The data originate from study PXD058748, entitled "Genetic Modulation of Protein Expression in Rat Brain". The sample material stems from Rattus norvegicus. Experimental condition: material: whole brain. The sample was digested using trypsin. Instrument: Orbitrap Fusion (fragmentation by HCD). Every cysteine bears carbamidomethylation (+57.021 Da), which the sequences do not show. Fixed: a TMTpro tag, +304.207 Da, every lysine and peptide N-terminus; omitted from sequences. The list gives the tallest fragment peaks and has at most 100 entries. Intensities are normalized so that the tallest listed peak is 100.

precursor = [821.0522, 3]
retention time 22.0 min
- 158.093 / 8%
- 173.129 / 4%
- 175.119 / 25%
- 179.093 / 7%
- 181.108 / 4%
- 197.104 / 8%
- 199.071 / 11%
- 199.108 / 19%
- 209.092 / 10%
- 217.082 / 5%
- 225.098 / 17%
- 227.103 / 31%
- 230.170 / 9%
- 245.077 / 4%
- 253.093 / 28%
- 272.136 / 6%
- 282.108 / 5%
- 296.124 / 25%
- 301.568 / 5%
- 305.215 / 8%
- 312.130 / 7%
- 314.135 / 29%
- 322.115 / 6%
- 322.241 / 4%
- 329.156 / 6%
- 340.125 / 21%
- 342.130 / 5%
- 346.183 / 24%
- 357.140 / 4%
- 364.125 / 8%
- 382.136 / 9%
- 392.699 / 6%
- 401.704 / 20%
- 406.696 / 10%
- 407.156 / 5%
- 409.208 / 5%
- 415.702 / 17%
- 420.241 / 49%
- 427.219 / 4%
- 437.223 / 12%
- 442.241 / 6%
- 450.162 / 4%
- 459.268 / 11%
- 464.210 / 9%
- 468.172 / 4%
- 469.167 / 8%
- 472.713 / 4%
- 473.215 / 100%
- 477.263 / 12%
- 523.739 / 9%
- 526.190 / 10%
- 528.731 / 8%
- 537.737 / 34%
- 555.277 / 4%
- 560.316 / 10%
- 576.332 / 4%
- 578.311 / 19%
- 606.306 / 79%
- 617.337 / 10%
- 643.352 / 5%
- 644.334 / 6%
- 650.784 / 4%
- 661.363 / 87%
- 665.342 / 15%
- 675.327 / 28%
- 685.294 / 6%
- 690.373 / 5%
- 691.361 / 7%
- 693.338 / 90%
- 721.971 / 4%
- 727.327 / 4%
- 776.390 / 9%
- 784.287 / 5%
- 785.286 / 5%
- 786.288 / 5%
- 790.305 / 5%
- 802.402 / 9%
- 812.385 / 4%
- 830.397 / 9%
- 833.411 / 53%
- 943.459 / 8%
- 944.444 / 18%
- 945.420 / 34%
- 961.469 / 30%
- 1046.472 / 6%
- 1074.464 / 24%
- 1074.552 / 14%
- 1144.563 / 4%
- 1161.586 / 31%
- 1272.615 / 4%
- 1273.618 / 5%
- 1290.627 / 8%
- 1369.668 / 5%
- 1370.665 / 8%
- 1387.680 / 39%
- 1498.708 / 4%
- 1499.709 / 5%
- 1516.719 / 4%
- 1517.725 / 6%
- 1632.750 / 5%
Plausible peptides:
1. DGESHDEPESLQGDTTLGNR, firm
Mods: only the fixed ones | Bond coverage: 18 of 19 | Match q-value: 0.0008
Fragment ions:
ion	m/z
y1	175.119
y3	346.183
y4	459.268
y5	560.316
y6	661.363
y7	776.390
y8	833.411
y9	961.469
y10	1074.552
y11	1161.586
y12	1290.627
y13	1387.680
y14	1516.719
b1	420.241
b2	477.263
b3	606.306
b4	693.338
b5	830.397
b5²⁺	415.702
b6	945.420
b6²⁺	473.215
b7	1074.464
b7²⁺	537.737
b9²⁺	650.784
y1-NH3	158.093
y2-NH3	272.136
y3-NH3	329.156
y4-NH3	442.241
y6-H2O	643.352
y6-NH3	644.334
y9-H2O	943.459
y9-NH3	944.444
y11-NH3	1144.563
y12-H2O	1272.615
y13-H2O	1369.668
y13-NH3	1370.665
y14-H2O	1498.708
y14-NH3	1499.709
b4-H2O	675.327
b5-H2O	812.385
b5-H2O²⁺	406.696
b6-H2O²⁺	464.210
b7-H2O²⁺	528.731
b10-H2O²⁺	685.294
a3	578.311
a4	665.342
a5	802.402
a7	1046.472
int(SH-CO)	197.104
int(ES-H2O)	199.071
int(EP-CO)	199.108
int(EP-H2O)	209.092
int(ES)	217.082
int(SH)	225.098
int(EP)	227.103
int(DE)	245.077
int(HD)	253.093
int(PES-H2O)	296.124
int(PES)	314.135
int(SHD-H2O)	322.115
int(SHD)	340.125
int(DEP)	342.130
int(HDE-H2O)	364.125
int(HDE)	382.136
int(PESL)	427.219
int(ESHD)	469.167
int(PESLQ)	555.277
intact tag	305.215
y12-H2O 13C	1273.618
y14 13C	1517.725